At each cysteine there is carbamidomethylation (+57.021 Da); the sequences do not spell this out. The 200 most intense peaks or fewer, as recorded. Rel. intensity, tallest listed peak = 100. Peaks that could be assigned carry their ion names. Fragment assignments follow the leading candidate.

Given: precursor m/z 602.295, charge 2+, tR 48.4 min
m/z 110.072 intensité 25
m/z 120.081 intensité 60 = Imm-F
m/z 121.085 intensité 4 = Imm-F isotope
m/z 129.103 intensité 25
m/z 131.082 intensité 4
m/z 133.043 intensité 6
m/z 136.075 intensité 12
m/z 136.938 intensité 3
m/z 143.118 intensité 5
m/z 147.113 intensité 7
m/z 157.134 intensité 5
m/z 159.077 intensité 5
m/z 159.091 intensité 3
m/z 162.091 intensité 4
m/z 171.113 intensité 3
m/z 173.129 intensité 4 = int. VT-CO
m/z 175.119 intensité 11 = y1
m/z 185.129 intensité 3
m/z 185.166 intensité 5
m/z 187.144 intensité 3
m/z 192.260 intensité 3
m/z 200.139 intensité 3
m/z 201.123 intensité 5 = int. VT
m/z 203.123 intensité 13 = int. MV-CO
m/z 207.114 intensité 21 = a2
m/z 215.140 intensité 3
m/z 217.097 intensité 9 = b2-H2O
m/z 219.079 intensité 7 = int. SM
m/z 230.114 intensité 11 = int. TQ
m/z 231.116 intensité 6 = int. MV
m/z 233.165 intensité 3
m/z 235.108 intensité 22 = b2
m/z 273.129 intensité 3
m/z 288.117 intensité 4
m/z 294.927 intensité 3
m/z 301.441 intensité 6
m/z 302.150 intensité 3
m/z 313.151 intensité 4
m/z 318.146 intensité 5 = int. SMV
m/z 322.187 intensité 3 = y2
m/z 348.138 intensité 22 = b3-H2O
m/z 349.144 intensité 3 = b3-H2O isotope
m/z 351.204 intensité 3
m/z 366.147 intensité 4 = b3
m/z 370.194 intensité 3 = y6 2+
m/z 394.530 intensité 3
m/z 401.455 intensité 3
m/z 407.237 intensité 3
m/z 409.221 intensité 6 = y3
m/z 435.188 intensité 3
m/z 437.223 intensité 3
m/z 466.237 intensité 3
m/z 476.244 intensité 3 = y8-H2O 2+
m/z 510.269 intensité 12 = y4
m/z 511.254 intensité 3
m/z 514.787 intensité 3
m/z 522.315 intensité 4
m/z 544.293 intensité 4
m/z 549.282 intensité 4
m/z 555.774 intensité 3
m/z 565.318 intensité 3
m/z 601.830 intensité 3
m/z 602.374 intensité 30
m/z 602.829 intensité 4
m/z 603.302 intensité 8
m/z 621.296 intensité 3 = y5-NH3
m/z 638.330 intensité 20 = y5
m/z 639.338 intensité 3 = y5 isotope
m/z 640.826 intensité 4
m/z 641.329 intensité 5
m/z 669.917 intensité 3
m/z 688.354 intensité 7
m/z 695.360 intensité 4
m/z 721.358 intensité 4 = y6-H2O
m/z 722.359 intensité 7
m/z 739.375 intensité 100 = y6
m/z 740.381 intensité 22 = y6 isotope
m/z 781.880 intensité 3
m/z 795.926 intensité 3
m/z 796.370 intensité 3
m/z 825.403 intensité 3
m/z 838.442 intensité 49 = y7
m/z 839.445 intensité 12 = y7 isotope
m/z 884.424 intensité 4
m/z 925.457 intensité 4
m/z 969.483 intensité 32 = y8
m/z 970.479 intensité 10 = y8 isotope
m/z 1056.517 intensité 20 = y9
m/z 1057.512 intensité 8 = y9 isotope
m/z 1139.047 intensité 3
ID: FSMVTQTSFR 0.99
Matched intensity: 64% | Bonds covered: 9 of 9 | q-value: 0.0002 | Taxon: Danio rerio | Precursor neutral mass: 1202.575 Da | Order not fixed by the main ion series: none

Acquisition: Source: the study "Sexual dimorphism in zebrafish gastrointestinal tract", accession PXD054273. The sample derives from Danio rerio. The sample: material: gastrointestinal tract. Enzyme used for proteolysis: trypsin. Instrument: Q Exactive HF, HCD.